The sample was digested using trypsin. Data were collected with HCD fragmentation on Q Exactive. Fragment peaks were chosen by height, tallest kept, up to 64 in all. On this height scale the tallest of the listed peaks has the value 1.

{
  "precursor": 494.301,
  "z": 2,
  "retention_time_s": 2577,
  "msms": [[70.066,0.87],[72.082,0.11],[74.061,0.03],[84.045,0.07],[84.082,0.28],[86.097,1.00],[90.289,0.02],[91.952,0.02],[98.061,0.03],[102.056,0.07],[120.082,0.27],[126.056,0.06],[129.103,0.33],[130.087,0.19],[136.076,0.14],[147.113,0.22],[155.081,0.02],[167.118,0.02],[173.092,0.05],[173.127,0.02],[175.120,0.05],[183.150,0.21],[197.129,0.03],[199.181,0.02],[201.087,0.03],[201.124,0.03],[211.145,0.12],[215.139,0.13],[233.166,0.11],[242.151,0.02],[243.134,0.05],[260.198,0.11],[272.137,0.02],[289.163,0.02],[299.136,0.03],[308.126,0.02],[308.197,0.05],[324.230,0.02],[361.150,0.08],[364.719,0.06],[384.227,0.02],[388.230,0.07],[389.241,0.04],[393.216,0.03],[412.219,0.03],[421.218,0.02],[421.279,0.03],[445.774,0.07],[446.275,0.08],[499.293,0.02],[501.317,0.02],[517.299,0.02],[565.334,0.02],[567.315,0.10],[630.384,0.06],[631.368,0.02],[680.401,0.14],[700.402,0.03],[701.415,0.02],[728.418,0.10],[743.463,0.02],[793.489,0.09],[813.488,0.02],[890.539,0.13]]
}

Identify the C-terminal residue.
Lysine, K.

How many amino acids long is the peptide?
Residue count: 9.

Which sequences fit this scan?
PPILSGYLK (99%)

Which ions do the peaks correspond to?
{"70.066": "imm(P)", "84.082": "imm(K-NH3)", "86.097": "imm(L/I)", "129.103": "y1-H2O", "130.087": "y1-NH3", "136.076": "imm(Y)", "147.113": "y1", "167.118": "a2", "173.127": "internal LS-CO", "183.150": "internal PI-CO", "201.124": "internal LS", "211.145": "internal PI", "260.198": "y2", "308.126": "internal SGY", "308.197": "b3", "324.230": "internal PIL", "421.279": "b4", "445.774": "y8++", "565.334": "b6", "567.315": "y5", "680.401": "y6", "793.489": "y7", "890.539": "y8"}